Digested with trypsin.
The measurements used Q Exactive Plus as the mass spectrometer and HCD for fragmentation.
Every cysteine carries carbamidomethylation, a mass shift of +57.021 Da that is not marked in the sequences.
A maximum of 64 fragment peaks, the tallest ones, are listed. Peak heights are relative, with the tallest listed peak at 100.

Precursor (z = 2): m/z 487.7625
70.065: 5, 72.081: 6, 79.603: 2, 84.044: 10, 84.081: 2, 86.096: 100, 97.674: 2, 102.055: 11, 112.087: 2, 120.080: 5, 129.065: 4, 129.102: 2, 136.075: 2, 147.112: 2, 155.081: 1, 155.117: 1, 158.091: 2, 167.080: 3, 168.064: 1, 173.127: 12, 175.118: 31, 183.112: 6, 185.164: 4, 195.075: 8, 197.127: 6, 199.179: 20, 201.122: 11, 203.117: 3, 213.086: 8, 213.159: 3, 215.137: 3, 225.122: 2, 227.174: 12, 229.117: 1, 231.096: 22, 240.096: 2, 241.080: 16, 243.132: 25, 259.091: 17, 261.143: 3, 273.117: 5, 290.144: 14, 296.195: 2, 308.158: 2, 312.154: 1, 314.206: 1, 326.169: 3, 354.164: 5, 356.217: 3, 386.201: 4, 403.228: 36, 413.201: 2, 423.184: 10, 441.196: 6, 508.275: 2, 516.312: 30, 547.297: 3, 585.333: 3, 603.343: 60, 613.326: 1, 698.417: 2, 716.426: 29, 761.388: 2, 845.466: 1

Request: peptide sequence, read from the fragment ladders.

The neutral mass of the precursor (m/z 487.7625, 2+) is 973.510 Da.

y-ion series, C-terminus onward, starting at 19.018 (water plus a proton):
y1 175.118: +156.100 = R
y2 290.144: +115.026 = D
y3 403.228: +113.084 = L/I
y4 516.312: +113.084 = L/I
y5 603.343: +87.031 = S
y6 716.426: +113.083 = L/I
y7 845.466: +129.040 = possibly E
Step from the final y ion to the whole peptide (MH+): 129.05 = E

Combined: E(129.040 Da)LSLLDR. These steps give only the mass of each gap. L stands for leucine or isoleucine, which have the same mass.

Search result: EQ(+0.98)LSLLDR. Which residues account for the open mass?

The gap of 129.040 is Q(+0.98), calculated 129.043.
Calculated mass 973.508 Da; observed 973.510 Da.

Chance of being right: 99%
Fragment assignments:
mz,ion
175.118,y1
290.144,y2
403.228,y3
516.312,y4
603.343,y5
716.426,y6
845.466,y7
259.091,b2
158.091,y1-17
273.117,y2-17
386.201,y3-17
585.333,y5-18
698.417,y6-18
241.080,b2-18
354.164,b3-18
441.196,b4-18
102.055,a1
231.096,a2
173.127,internal LS-28
183.112,internal LS-18
199.179,internal LL-28
201.122,internal LS
215.137,internal Q(+0.98)L-28
227.174,internal LL
229.117,internal LD
243.132,internal Q(+0.98)L
296.195,internal LSL-18
314.206,internal LSL
84.044,E-18 immonium
86.096,L/I immonium
112.087,R-17 immonium